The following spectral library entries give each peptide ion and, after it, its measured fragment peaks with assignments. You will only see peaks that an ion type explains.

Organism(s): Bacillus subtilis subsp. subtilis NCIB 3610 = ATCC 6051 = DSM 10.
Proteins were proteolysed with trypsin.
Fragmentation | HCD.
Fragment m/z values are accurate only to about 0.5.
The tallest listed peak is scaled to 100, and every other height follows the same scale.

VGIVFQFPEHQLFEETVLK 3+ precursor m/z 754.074
(242.19, 63.6) [a3+ or y2-H2O+]
(260.15, 31.0) [y2+]
(270.10, 69.2) [b3+]
(341.23, 23.3) [y3-H2O+ or a4+]
(342.13, 24.2) [y3-NH3+]
(369.15, 15.8) [b4+]
(460.13, 13.3) [y4+]
(622.30, 21.3) [y10++]
(626.23, 15.1) [b6-H2O+]
(718.22, 25.6) [y6+]
(735.38, 41.2) [y12++]
(809.13, 73.8) [y13++]
(865.39, 34.6) [y7+]
(946.76, 100.0) [y15++]
(978.47, 18.7) [y8+]
(996.36, 60.2) [y16++]
(1081.55, 27.3) [y18++]
Reliability: 99%

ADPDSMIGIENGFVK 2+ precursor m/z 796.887
(450.06, 12.8) [y4+]
(486.11, 8.0) [b5+]
(547.21, 25.5) [y5-NH3+]
(564.23, 13.4) [y5+]
(599.09, 14.1) [b6-H2O+]
(617.17, 16.0) [b6+]
(693.30, 25.7) [y6+]
(703.89, 22.7) [y13++]
(730.24, 10.1) [b7+]
(787.78, 18.0) [precursor-H2O++]
(806.37, 11.9) [y7+]
(863.30, 100.0) [y8+]
(864.39, 19.6) [y8+ isotope]
(976.50, 34.5) [y9+]
(977.51, 12.0) [y9+ isotope]
(1107.56, 18.9) [y10+]
(1194.62, 15.7) [y11+]
Reliability: 99%

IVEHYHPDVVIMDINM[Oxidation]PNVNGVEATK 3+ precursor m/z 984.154
(213.14, 21.6) [b2+]
(248.22, 15.7) [y2+]
(301.19, 9.3) [y3-H2O+]
(430.15, 12.2) [y4-H2O+]
(448.20, 22.8) [y4+]
(449.25, 6.4) [y4+ isotope]
(451.22, 6.6) [a4+]
(479.14, 10.9) [b4+]
(496.48, 55.1) [b8++]
(514.88, 15.9) [y10++]
(545.89, 72.6) [b9++]
(595.60, 100.0) [b10++]
(604.20, 19.8) [y6+]
(642.24, 21.3) [b5+]
(651.89, 23.0) [b11++]
(718.16, 36.1) [y7+]
(719.25, 9.3) [y7+ isotope]
(775.09, 64.9) [b13++]
(779.31, 40.7) [b6+]
(780.38, 16.7) [b6+ isotope]
(817.35, 9.8) [y8+]
(831.69, 14.5) [b14++]
(931.41, 14.2) [y9+]
(991.47, 14.1) [b8+]
(1028.44, 81.4) [y10+]
(1029.52, 45.9) [y10+ isotope]
(1090.45, 17.2) [b9+]
(1091.54, 11.1) [b9+ isotope]
(1175.43, 7.5) [y11+]
(1189.51, 17.4) [b10+]
Reliability: 95%

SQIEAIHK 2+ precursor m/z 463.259
(216.20, 95.9) [b2+]
(266.19, 21.8) [y2-H2O+]
(284.22, 47.6) [y2+]
(329.24, 7.8) [b3+]
(397.25, 10.1) [y3+]
(451.28, 9.4) [y4-NH3+]
(454.55, 9.2) [precursor-H2O++]
(458.20, 2.6) [b4+]
(468.22, 23.0) [y4+]
(469.21, 8.0) [y4+ isotope]
(529.20, 4.1) [b5+]
(597.29, 50.9) [y5+]
(598.23, 11.3) [y5+ isotope]
(692.31, 7.1) [y6-H2O+]
(710.36, 100.0) [y6+]
(711.56, 31.7) [y6+ isotope]
(779.29, 2.9) [b7+]
Reliability: 99%

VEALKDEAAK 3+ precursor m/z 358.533
(201.14, 100.0) [a2+]
(218.16, 29.8) [y2+]
(229.14, 41.8) [b2+]
(272.11, 19.2) [a3+ or y3-NH3+]
(289.24, 30.6) [y3+]
(300.13, 8.4) [b3+]
(331.37, 31.7) [y6++]
(387.68, 43.2) [y7++]
(418.21, 26.9) [y4+]
(423.34, 60.9) [y8++]
(487.85, 47.2) [y9++]
(533.14, 89.0) [y5+]
(534.13, 20.0) [y5+ isotope]
(661.25, 76.4) [y6+]
(662.23, 19.5) [y6+ isotope]
Reliability: 99%

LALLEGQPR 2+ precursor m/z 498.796
(255.14, 15.0) [y2-NH3+]
(272.17, 17.6) [y2+]
(298.18, 38.8) [b3+]
(350.10, 5.5) [y6++]
(383.23, 8.1) [a4+ or y3-NH3+]
(400.12, 5.5) [y3+]
(406.70, 8.2) [y7++]
(411.18, 7.9) [b4+]
(442.16, 4.7) [y8++]
(457.17, 58.8) [y4+]
(458.14, 12.4) [y4+ isotope]
(568.19, 6.5) [y5-H2O+]
(586.24, 100.0) [y5+]
(587.20, 20.7) [y5+ isotope]
(699.31, 87.3) [y6+]
(700.38, 16.8) [y6+ isotope]
(812.36, 50.8) [y7+]
(813.39, 12.3) [y7+ isotope]
Reliability: 99%